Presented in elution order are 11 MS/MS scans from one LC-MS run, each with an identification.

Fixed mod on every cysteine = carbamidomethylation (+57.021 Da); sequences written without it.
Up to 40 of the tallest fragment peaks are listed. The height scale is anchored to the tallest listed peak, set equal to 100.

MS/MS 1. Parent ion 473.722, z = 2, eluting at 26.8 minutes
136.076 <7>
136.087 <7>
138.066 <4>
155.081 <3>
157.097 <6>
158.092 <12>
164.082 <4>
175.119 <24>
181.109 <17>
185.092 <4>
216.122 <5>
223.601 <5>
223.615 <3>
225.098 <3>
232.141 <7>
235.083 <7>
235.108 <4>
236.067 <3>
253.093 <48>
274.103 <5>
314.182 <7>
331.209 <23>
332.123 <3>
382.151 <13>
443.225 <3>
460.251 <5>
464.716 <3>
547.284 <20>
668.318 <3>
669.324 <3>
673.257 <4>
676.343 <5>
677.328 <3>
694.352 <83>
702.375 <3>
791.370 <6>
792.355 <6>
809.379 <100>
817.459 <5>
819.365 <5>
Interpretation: HDFSEGVR
Confidence: secure, 99%
Matched peaks: int(GV) 157.097 | y1-NH3 158.092 | y1 175.119 | a2 225.098 | b2-H2O 235.083 | int(FS) 235.108 | b2 253.093 | int(SEG) 274.103 | y3-NH3 314.182 | y3 331.209 | b3-H2O 382.151 | y4-NH3 443.225 | y4 460.251 | precursor-H2O++ 464.716 | y5 547.284 | b6 673.257 | y6-H2O 676.343 | y6-NH3 677.328 | y6 694.352 | y7-H2O 791.370 | y7-NH3 792.355 | y7 809.379

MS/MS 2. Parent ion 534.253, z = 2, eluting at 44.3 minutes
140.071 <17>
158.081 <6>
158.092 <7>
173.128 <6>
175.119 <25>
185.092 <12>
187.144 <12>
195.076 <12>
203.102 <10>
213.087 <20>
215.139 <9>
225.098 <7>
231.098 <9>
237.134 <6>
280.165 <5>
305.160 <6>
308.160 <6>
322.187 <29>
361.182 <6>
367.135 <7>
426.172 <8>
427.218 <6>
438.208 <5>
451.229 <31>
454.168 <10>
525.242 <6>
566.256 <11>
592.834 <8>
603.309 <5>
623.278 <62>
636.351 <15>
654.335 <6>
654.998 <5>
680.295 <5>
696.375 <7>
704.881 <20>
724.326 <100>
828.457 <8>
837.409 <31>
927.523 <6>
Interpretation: ETITGDEFR
Confidence: secure, 99%
Matched peaks: y1-NH3 158.092 | y1 175.119 | int(TI-CO) 187.144 | a2 203.102 | b2-H2O 213.087 | int(TI) 215.139 | b2 231.098 | y2-NH3 305.160 | y2 322.187 | b4-H2O 427.218 | y3 451.229 | precursor-H2O++ 525.242 | y4 566.256 | y5 623.278 | y6 724.326 | y7 837.409

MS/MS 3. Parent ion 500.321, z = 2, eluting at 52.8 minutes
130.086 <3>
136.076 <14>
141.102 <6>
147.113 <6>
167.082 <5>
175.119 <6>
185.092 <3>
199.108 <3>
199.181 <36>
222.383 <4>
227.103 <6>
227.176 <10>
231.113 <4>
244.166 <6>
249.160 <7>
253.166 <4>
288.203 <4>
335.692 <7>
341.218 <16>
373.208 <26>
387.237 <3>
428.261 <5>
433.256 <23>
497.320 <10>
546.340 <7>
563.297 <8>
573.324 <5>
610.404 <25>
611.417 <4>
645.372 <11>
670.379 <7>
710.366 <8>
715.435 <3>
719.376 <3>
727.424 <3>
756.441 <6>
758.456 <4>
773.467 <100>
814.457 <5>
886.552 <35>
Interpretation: ILYLRPPK
Confidence: secure, 99%
Matched peaks: y1-NH3 130.086 | imm. Y 136.076 | y1 147.113 | a2 199.181 | b2 227.176 | y2 244.166 | y3 341.218 | y6++ 387.237 | int(YLR) 433.256 | y4 497.320 | int(LYLR) 546.340 | y5 610.404 | y6-NH3 756.441 | y6 773.467 | y7 886.552

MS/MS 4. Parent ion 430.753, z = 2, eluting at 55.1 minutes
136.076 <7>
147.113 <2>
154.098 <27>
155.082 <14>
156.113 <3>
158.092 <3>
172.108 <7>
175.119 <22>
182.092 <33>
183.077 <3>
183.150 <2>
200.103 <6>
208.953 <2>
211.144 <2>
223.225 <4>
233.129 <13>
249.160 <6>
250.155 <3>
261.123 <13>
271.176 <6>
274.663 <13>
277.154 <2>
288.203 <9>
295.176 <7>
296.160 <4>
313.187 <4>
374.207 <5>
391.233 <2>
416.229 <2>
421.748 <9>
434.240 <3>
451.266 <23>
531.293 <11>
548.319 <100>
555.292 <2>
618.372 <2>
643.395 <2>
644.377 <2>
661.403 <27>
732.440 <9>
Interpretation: QALPYIR
Confidence: secure, 99%
Matched peaks: imm. Y 136.076 | y1-NH3 158.092 | a2 172.108 | y1 175.119 | b2-H2O 182.092 | b2-NH3 183.077 | int(LP-CO) 183.150 | b2 200.103 | int(LP) 211.144 | int(PY-CO) 233.129 | int(YI-CO) 249.160 | int(PY) 261.123 | y2-NH3 271.176 | y4++ 274.663 | int(YI) 277.154 | y2 288.203 | b3-H2O 295.176 | b3-NH3 296.160 | b3 313.187 | int(LPY) 374.207 | precursor-H2O++ 421.748 | y3-NH3 434.240 | y3 451.266 | y4-NH3 531.293 | y4 548.319 | b5-H2O 555.292 | y5-NH3 644.377 | y5 661.403 | y6 732.440

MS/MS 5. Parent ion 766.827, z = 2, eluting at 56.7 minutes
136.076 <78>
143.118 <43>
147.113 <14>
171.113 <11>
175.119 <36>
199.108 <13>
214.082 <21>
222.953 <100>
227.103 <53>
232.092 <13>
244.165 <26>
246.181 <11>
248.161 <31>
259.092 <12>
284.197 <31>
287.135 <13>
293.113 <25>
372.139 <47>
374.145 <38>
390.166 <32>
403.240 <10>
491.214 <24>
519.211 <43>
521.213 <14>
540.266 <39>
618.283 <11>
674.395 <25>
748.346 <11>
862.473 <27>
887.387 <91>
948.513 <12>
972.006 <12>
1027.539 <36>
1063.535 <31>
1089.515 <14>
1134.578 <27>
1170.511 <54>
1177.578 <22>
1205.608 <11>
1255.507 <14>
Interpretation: SSGMPWPGDEGEQR
Confidence: probable, 90%
Matched peaks: y1 175.119 | b3-H2O 214.082 | b3 232.092 | y5 618.283 | y8 887.387 | y10 1170.511

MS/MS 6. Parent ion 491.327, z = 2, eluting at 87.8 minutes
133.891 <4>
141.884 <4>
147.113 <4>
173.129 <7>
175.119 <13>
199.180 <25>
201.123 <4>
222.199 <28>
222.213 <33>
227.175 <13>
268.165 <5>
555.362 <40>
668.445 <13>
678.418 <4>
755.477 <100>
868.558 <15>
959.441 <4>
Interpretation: ILSIGPLLR
Confidence: secure, 99%
Matched peaks: int(LS-CO) 173.129 | y1 175.119 | a2 199.180 | int(LS) 201.123 | b2 227.175 | int(IGP) 268.165 | y5 555.362 | y6 668.445 | y7 755.477 | y8 868.558

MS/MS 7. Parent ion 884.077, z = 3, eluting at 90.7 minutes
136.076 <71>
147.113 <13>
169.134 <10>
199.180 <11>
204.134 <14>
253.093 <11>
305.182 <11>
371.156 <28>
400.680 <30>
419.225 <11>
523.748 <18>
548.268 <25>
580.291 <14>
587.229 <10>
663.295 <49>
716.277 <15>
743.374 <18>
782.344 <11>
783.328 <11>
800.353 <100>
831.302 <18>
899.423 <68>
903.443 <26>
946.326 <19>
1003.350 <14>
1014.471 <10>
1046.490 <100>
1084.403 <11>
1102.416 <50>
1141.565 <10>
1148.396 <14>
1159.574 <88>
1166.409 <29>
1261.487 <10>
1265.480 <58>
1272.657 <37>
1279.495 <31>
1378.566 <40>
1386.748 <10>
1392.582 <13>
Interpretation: VPGTDSEEDDGYLILFVHDENTGK
Confidence: secure, 99%
Matched peaks: imm. Y 136.076 | y1 147.113 | a2 169.134 | y2 204.134 | int(HD) 253.093 | y3 305.182 | int(PGTD) 371.156 | y7++ 400.680 | y4 419.225 | y9++ 523.748 | y5 548.268 | y10++ 580.291 | int(PGTDSE) 587.229 | y6 663.295 | y7-H2O 782.344 | y7-NH3 783.328 | y7 800.353 | y8 899.423 | y9 1046.490 | b11-H2O 1084.403 | b11 1102.416 | y10-H2O 1141.565 | y10 1159.574 | b12 1265.480 | y11 1272.657 | b13 1378.566

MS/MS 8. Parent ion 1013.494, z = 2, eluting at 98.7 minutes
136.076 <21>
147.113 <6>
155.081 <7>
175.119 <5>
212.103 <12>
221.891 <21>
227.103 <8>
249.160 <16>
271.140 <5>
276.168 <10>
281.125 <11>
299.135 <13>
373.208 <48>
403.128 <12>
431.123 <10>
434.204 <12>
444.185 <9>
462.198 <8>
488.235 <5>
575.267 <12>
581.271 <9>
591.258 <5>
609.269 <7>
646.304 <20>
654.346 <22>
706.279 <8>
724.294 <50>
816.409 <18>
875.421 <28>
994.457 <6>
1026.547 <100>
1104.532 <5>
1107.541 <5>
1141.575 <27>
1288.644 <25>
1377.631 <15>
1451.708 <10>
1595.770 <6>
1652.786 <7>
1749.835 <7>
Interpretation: LYPGGSYFDPLGLASDPEK
Confidence: secure, 99%
Matched peaks: imm. Y 136.076 | y1 147.113 | int(PG) 155.081 | int(PGG) 212.103 | int(PE) 227.103 | a2 249.160 | int(PGGS) 299.135 | y3 373.208 | int(PGGSY) 462.198 | y4 488.235 | y5 575.267 | int(PGGSYF) 609.269 | y6 646.304 | y8 816.409 | y17++ 875.421 | y10 1026.547 | y11 1141.575 | y12 1288.644 | y15 1595.770 | y16 1652.786 | y17 1749.835

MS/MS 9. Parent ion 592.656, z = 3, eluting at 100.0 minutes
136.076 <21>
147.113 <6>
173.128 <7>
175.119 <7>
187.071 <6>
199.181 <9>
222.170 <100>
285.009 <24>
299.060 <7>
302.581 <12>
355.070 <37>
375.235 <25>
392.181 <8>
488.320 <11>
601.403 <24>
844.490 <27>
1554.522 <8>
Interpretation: LIYDLADQGGELLSLR
Confidence: probable, 90%
Matched peaks: imm. Y 136.076 | y1 175.119 | a2 199.181 | y3 375.235 | int(IYD) 392.181 | y4 488.320 | y5 601.403 | y8 844.490

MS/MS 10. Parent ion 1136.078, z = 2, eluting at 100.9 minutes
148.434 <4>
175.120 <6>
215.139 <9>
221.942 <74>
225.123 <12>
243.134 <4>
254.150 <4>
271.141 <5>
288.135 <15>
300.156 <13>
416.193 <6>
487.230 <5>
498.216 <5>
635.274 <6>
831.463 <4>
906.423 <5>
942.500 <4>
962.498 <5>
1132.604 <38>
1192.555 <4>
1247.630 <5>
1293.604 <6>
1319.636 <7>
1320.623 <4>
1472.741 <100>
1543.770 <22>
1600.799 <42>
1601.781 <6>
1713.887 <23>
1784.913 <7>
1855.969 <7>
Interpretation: TWQAALGAPQDGIMTAELLER
Confidence: secure, 99%
Matched peaks: y1 175.120 | int(EL-CO) 215.139 | int(EL-H2O) 225.123 | int(EL) 243.134 | int(QAA) 271.141 | b2 288.135 | b3 416.193 | b4 487.230 | y7 831.463 | y8 962.498 | y10 1132.604 | y11 1247.630 | y13 1472.741 | y14 1543.770 | y15 1600.799 | y16 1713.887 | y17 1784.913 | y18 1855.969

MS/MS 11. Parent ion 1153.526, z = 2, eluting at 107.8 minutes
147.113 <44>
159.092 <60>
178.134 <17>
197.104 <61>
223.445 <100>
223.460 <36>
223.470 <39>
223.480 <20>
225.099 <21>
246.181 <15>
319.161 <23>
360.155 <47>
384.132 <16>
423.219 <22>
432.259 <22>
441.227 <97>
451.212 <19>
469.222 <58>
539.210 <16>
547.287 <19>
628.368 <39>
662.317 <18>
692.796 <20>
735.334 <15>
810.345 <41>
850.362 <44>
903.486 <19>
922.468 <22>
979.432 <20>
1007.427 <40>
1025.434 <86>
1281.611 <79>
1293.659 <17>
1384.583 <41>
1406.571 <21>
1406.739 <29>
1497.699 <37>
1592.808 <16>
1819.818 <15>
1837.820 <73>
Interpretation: LMSHPEDGSAPFDFIDDWVK
Confidence: probable, 90%
Matched peaks: y1 147.113 | imm. W 159.092 | int(SH-CO) 197.104 | int(SH) 225.099 | y2 246.181 | int(PFD) 360.155 | y3 432.259 | a4 441.227 | b4-H2O 451.212 | b4 469.222 | y4 547.287 | y5 662.317 | b13++ 692.796 | int(PFDFID) 735.334 | b7 810.345 | y7 922.468 | y17-NH3++ 979.432 | b10-H2O 1007.427 | b10 1025.434 | y10 1281.611 | b13 1384.583 | y16-H2O 1819.818 | y16 1837.820

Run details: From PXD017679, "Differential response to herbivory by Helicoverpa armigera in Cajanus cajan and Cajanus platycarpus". This one is from Cajanus cajan. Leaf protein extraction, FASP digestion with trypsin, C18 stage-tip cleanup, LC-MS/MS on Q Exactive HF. Recorded for this sample: material: leaf. Digestion of the proteins employed trypsin. Spectra from Q Exactive HF.